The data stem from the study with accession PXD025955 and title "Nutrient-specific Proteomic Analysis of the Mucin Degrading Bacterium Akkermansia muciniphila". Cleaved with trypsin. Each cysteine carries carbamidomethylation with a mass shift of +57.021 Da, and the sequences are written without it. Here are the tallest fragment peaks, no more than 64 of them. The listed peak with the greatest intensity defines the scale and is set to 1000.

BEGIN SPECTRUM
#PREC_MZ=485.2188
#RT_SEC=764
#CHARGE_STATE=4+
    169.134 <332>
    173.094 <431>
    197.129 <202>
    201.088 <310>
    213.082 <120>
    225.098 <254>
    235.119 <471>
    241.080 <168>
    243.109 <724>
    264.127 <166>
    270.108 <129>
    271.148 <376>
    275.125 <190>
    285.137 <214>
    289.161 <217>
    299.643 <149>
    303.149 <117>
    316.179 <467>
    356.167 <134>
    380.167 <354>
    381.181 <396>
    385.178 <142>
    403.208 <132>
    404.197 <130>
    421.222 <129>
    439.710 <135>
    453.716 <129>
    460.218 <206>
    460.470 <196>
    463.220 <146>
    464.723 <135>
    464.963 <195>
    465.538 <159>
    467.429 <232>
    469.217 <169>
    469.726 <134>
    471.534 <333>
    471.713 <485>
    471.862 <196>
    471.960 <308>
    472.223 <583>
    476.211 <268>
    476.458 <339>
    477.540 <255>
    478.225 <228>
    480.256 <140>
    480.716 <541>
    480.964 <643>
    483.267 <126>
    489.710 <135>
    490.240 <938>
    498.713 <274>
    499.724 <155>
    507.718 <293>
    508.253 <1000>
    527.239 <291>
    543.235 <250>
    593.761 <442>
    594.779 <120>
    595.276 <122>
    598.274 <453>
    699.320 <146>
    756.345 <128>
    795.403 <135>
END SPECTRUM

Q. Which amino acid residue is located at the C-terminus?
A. Serine (S).

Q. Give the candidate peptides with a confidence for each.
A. HPVSSPM(+15.99)TAEEGTAFHHS
Confidence: 0.99

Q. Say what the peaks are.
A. 169.134 = int PV-CO, 173.094 = int TA, 197.129 = int PV, 201.088 = int AE, 225.098 = y2-H2O, 235.119 = b2, 243.109 = y2, 264.127 = y4^2, 275.125 = int HH, 285.137 = int FH, 299.643 = y5^2, 316.179 = b3-H2O, 380.167 = y3, 403.208 = b4-H2O, 421.222 = b4, 453.716 = b9-H2O^2, 469.217 = prec-CH4SO^4, 477.540 = y13^3, 480.256 = a5, 480.716 = prec-H2O^4, 480.964 = prec-NH3^4, 490.240 = b5-H2O, 498.713 = y9-H2O^2, 507.718 = y9^2, 508.253 = b5, 527.239 = y4, 543.235 = y10^2, 593.761 = y11^2, 598.274 = y5, 699.320 = y6, 756.345 = y7

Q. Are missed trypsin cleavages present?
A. Count: 0.